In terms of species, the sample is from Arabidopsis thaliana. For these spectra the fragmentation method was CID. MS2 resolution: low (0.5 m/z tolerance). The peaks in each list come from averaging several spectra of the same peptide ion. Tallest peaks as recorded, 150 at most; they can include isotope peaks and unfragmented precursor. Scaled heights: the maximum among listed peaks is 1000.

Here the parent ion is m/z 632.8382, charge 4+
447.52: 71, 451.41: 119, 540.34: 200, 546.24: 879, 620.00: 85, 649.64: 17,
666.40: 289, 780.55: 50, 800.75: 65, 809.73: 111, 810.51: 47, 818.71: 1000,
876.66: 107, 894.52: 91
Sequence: [iTRAQ8plex]-TMEINPENSIMDELRK[iTRAQ8plex] (60%)
Ion assignments: 447.52 b5^2, 451.41 y1, 546.24 y11^3, 666.40 b3, 809.73 y11-H2O^2, 818.71 y11^2